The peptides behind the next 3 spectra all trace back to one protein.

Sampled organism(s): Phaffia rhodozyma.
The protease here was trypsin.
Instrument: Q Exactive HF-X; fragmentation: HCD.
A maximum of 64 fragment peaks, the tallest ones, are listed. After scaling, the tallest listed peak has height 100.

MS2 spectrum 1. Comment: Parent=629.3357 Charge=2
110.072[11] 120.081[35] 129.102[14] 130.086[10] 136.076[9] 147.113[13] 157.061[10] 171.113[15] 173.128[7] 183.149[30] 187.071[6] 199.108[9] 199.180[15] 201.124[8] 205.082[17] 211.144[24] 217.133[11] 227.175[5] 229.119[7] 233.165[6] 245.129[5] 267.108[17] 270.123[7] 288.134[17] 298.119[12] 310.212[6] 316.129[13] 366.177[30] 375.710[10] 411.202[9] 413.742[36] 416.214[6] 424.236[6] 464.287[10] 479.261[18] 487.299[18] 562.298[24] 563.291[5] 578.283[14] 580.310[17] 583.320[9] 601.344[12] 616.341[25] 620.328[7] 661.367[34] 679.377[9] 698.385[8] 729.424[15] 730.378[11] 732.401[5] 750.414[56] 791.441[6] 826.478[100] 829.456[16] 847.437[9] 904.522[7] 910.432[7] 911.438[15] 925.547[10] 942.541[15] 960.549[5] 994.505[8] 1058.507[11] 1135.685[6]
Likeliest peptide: EWLVEHGFLK
Assignment confidence: 99%
Could also be: -
Peak identities: 120.08 is Imm-F; 366.18 is internal VEH; 479.26 is internal LVEH; 288.13 is a2+; 829.46 is y7+; 942.54 is y8+; 129.10 is y1-H2O+; 316.13 is b2+; 147.11 is y1+; 601.34 is y5+; 298.12 is b2-H2O+; 110.07 is Imm-H; 464.29 is y4+; 130.09 is y1-NH3+; 411.20 is b3-H2O+; 620.33 is precursor-H2O++

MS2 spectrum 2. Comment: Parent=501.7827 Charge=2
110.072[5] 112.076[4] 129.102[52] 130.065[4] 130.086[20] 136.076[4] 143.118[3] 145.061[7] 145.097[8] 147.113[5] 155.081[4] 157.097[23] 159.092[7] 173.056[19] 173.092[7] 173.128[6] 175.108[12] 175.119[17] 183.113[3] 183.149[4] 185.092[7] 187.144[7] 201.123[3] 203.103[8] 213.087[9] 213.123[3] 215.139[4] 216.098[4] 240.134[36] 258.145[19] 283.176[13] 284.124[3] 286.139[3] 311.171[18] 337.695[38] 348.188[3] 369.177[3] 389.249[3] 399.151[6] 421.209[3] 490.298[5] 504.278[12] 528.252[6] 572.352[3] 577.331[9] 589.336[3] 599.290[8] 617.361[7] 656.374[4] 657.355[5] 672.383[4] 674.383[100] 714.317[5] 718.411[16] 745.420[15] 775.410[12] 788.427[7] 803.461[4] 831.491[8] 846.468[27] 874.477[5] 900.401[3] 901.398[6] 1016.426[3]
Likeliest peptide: GVTAPSTLTR
Assignment confidence: 99%
Could also be: -
Peak identities: 674.38 is y6+; 129.10 is a2+; 337.70 is y6++; 240.13 is b3-H2O+; 846.47 is y8+; 157.10 is b2+; 258.15 is b3+; 311.17 is b4-H2O+; 175.12 is y1+; 745.42 is y7+; 577.33 is y5+; 145.10 is internal TA-CO; 173.09 is internal TA; 185.09 is internal PS; 187.14 is internal TL-CO; 173.13 is internal VT-CO; 657.36 is y6-NH3+; 490.30 is y4+; 215.14 is internal TL; 155.08 is internal TA-H2O; 656.37 is y6-H2O+; 286.14 is internal PST; 183.11 is internal VT-H2O; 201.12 is internal VT; 389.25 is y3+

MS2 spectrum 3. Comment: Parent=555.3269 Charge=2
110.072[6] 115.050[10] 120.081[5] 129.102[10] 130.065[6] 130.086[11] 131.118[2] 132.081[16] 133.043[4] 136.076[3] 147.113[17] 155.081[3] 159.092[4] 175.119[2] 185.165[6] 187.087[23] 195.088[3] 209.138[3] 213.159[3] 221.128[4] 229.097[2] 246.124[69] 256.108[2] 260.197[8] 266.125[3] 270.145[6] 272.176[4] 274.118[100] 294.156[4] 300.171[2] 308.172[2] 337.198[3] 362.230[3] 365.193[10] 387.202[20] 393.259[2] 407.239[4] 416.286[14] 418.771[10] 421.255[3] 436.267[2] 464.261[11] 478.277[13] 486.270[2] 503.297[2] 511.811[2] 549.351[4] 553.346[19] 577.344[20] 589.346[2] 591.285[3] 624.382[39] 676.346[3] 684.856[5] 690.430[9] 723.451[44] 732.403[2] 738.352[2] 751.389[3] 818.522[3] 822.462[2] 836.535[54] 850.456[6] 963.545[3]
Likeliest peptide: SWLVAHGVIK
Assignment confidence: 99%
Could also be: -
Peak identities: 274.12 is b2+; 246.12 is a2+; 836.54 is y8+; 723.45 is y7+; 624.38 is y6+; 387.20 is b3+; 553.35 is y5+; 147.11 is y1+; 416.29 is y4+; 130.09 is y1-NH3+; 365.19 is internal VAHG; 129.10 is y1-H2O+; 418.77 is y8++; 260.20 is y2+; 185.17 is internal LV-CO; 850.46 is b8+; 110.07 is Imm-H; 159.09 is Imm-W; 294.16 is internal HGV; 407.24 is internal HGVI; 272.18 is internal WL-CO; 421.26 is internal LVAH; 213.16 is internal LV; 362.23 is y7++; 963.55 is b9+; 266.13 is internal AHG; 195.09 is internal HG; 751.39 is b7+; 300.17 is internal WL; 486.27 is b4+; 503.30 is y9-NH3++; 256.11 is b2-H2O+; 511.81 is y9++; 308.17 is internal VAH; 822.46 is a8+

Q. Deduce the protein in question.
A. Stress-responsive protein Ish1 (A0A0F7SJV2).

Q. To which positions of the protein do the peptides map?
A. GVTAPSTLTR (47-56), SWLVAHGVIK (323-332), EWLVEHGFLK (368-377).

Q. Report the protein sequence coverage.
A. Sequence coverage: 30/668 residues, 4%.